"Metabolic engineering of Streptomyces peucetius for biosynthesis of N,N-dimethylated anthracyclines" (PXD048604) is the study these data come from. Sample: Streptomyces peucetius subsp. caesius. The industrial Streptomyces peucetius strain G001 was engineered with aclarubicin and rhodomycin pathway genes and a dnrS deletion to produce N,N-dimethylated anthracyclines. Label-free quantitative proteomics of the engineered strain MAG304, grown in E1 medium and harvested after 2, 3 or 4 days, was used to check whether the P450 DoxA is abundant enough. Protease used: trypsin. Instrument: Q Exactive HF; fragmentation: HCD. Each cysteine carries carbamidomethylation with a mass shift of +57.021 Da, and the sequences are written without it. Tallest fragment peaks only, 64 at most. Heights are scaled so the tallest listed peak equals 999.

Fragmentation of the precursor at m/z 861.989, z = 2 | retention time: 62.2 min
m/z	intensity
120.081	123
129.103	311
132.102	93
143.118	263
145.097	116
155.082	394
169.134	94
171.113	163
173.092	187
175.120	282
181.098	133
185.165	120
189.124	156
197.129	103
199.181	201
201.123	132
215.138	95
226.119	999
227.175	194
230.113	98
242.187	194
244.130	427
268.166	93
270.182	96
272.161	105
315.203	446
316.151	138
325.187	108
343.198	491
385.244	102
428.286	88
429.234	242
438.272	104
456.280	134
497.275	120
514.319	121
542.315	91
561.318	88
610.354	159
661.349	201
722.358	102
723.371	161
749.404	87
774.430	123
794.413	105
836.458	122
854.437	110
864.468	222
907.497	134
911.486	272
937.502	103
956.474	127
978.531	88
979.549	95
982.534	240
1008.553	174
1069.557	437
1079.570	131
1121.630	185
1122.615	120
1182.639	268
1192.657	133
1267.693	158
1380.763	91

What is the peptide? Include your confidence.
ATAVLTAIKHDLSAAAGL
Match confidence: 0.90
Close rivals: none

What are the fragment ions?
[(226.119, "b3-H2O"), (343.198, "b4"), (315.203, "a4"), (244.130, "b3"), (155.082, "b2-H2O"), (982.534, "y10"), (173.092, "b2"), (1121.630, "b11"), (171.113, "y2-H2O"), (610.354, "b7-H2O"), (1267.693, "y13"), (189.124, "y2"), (316.151, "int. DLS"), (456.280, "b5"), (145.097, "a2"), (854.437, "y9"), (325.187, "b4-H2O"), (272.161, "int. TAV"), (438.272, "b5-H2O"), (385.244, "int. TAVL"), (230.113, "int. SAA"), (132.102, "y1"), (428.286, "a5"), (561.318, "b11++")]

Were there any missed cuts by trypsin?
Missed cleavage count: 1; located after K9.

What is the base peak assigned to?
The ion b3-H2O gives the peak at m/z 226.119; it corresponds to the first 3 residues (ATA), charge 1+ after loss of water.